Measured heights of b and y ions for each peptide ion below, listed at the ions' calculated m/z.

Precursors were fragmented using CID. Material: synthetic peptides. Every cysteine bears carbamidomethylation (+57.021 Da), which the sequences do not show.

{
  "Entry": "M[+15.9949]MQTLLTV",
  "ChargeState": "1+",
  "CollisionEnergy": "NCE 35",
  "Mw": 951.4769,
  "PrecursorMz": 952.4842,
  "mzs": [279.083,407.142,508.189,621.273,674.408,734.358,835.405],
  "intensities": [10,130,90,420,60,1000,720],
  "ion": ["b2","b3","b4","b5","y6","b6","b7"]
}

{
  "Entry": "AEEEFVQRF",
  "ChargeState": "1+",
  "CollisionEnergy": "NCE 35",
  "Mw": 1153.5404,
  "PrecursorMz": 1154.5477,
  "mzs": [330.130,450.246,459.172,549.314,606.241,696.383,705.309,825.425,833.368,954.468,989.469],
  "intensities": [14,27,81,122,81,581,95,703,41,1000,338],
  "ion": ["b3","y3","b4","y4","b5","y5","b6","y6","b7","y7","b8"]
}

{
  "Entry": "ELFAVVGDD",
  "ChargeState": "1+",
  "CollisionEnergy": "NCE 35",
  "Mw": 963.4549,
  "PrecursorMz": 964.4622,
  "mzs": [390.202,405.162,461.239,504.230,560.308,575.267,659.376,716.398,722.336,831.425,835.420],
  "intensities": [50,40,110,170,610,100,1000,410,130,540,20],
  "ion": ["b3","y4","b4","y5","b5","y6","b6","b7","y7","b8","y8"]
}

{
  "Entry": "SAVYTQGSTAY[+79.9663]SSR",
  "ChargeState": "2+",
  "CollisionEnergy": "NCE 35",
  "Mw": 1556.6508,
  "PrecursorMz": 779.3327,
  "mzs": [258.145,262.151,349.183,421.208,426.168,454.679,518.708,522.256,569.232,592.213,650.314,650.764,663.250,700.298,707.336,735.817,764.297,794.368,851.329,895.416,908.351,966.453,1036.410,1137.457,1209.482,1296.514,1300.521,1383.546,1399.589],
  "intensities": [90,30,170,120,20,30,110,200,130,410,240,1000,230,540,220,530,540,70,330,100,880,170,90,560,230,40,210,60,20],
  "ion": ["b3","y2","y3","b4","y7²⁺","y8²⁺","y9²⁺","b5","y10²⁺","y4","b6","y11²⁺","y5","y12²⁺","b7","y13²⁺","y6","b8","y7","b9","y8","b10","y9","y10","b11","b12","y11","b13","y12"]
}

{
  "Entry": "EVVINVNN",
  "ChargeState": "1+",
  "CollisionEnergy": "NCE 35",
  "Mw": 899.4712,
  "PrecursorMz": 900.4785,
  "mzs": [328.187,346.172,441.271,460.215,555.314,573.299,654.382,672.367,768.425],
  "intensities": [100,50,150,310,330,350,1000,260,320],
  "ion": ["b3","y3","b4","y4","b5","y5","b6","y6","b7"]
}

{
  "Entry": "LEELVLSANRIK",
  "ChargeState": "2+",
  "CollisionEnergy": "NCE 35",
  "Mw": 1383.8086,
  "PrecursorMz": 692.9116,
  "mzs": [243.134,260.197,344.709,372.177,401.251,416.298,450.785,485.261,507.327,530.341,563.317,571.848,584.329,601.378,636.370,688.410,697.413,784.445,801.494,855.482,900.562,1013.647,1125.626,1142.689,1238.710],
  "intensities": [170,30,10,300,30,30,10,210,120,150,30,220,230,270,30,210,10,140,1000,10,400,120,140,80,130],
  "ion": ["b2","y2","y6²⁺","b3","y7²⁺","y3","y8²⁺","b4","y9²⁺","y4","b10²⁺","y10²⁺","b5","y5","y11²⁺","y6","b6","b7","y7","b8","y8","y9","b10","y10","b11"]
}

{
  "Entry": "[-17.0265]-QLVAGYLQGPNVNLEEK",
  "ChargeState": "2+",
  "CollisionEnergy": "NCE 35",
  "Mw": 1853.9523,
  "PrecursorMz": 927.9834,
  "mzs": [276.155,324.192,395.229,405.198,452.250,518.282,615.314,620.830,632.325,702.362,728.398,731.393,766.391,815.925,856.456,913.478,942.489,999.511,1127.569,1223.642,1240.653,1337.685,1403.717,1450.769,1460.738,1579.812,1708.854],
  "intensities": [10,40,50,60,260,40,490,20,250,30,320,180,330,90,80,180,240,1000,310,250,280,20,10,80,20,20,20],
  "ion": ["y2","b3","b4","y3","b5","y4","b6","y11²⁺","y5","y12²⁺","b7","y6","y14²⁺","y15²⁺","b8","b9","y8","y9","y10","b12","y11","b13","y12","b14","y13","b15","b16"]
}

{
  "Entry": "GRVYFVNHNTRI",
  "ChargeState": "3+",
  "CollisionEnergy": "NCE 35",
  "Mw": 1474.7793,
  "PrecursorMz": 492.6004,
  "mzs": [214.130,252.150,288.203,312.169,313.198,320.680,361.703,377.701,389.251,418.724,427.236,476.262,487.254,500.770,503.294,544.275,582.301,594.799,623.330,631.836,640.353,672.850,709.886,722.398,754.395,836.441,853.464],
  "intensities": [30,20,20,40,20,230,200,150,70,100,90,120,1000,10,310,50,30,30,350,60,240,20,30,190,180,230,10],
  "ion": ["b2","y4²⁺","y2","b5²⁺","b3","y5²⁺","b6²⁺","y6²⁺","y3","b7²⁺","y7²⁺","b4","b8²⁺","y8²⁺","y4","b9²⁺","y9²⁺","b10²⁺","b5","y10²⁺","y5","b11²⁺","y11²⁺","b6","y6","b7","y7"]
}

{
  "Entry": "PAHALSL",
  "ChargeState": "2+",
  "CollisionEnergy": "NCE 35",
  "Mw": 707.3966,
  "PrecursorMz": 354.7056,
  "mzs": [110.071,132.102,219.134,245.642,289.158,306.156,332.218,377.193,403.255,490.277,577.309,611.351],
  "intensities": [20,270,890,50,640,100,330,200,30,1000,600,20],
  "ion": ["H immonium","y1","y2","b5²⁺","b6²⁺","b3","y3","b4","y4","b5","b6","y6"]
}

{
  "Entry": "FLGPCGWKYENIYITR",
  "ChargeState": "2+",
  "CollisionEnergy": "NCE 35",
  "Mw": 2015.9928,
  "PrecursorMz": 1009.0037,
  "mzs": [389.251,473.734,552.314,555.266,575.265,600.325,632.286,665.398,676.808,693.364,721.875,733.350,779.441,801.890,814.882,818.365,850.417,871.424,878.927,908.484,921.948,935.469,946.460,1071.547,1109.524,1199.642,1238.566,1352.609,1385.721,1442.743,1465.693,1602.773,1628.757,1699.826,1741.841,1756.848,1842.888],
  "intensities": [38,25,63,13,25,25,51,63,25,25,25,38,139,51,38,101,266,51,1000,190,38,177,152,392,38,291,63,13,114,152,38,25,38,25,25,38,38],
  "ion": ["y3","b8²⁺","y4","b9²⁺","b5","y9²⁺","b6","y5","b11²⁺","y10²⁺","y11²⁺","b12²⁺","y6","y12²⁺","b13²⁺","b7","y13²⁺","b14²⁺","y14²⁺","y7","b15²⁺","y15²⁺","b8","y8","b9","y9","b10","b11","y10","y11","b12","y12","b13","y13","b14","y14","b15"]
}

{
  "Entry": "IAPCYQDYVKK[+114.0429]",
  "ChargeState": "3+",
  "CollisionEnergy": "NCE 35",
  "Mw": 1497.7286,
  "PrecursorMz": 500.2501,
  "mzs": [185.128,389.251,488.319,651.382,657.811,693.330,766.409,848.361],
  "intensities": [60,20,40,10,1000,50,10,10],
  "ion": ["b2","y2","y3","y4","y9²⁺","y10²⁺","y5","b7"]
}